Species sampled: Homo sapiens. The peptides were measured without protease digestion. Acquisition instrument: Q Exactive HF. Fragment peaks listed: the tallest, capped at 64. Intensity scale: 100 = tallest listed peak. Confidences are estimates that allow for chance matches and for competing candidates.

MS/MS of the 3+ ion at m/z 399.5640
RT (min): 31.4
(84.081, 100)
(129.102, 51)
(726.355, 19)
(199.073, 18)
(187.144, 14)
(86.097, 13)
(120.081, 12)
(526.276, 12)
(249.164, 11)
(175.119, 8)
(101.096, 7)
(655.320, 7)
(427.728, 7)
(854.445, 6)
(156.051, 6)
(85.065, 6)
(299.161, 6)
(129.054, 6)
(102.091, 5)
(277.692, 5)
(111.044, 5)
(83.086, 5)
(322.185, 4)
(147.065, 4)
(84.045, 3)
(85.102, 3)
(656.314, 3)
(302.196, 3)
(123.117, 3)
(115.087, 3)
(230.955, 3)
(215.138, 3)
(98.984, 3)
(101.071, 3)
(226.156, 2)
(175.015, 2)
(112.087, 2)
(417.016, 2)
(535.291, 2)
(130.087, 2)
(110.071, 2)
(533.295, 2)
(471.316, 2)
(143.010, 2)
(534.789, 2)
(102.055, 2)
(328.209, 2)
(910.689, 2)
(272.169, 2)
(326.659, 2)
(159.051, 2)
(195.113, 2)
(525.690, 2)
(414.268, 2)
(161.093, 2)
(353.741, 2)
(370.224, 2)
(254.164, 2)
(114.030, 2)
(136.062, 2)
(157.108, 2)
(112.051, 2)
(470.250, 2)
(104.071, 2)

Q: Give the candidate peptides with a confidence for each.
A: KTLKAEGFFR 99%

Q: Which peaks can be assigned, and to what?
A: {"imm(K-NH3)": 84.08, "y6": 726.36, "imm(L/I)": 86.10, "imm(F)": 120.08, "y4": 526.28, "y1": 175.12, "y5": 655.32, "y7 2+": 427.73, "y7": 854.45, "y2": 322.19, "imm(E-H2O)": 84.05, "imm(R-NH3)": 112.09, "y9 2+ M+1": 535.29, "y9 2+": 534.79, "imm(E)": 102.06, "int. TLKA": 414.27, "y1-H2O": 157.11}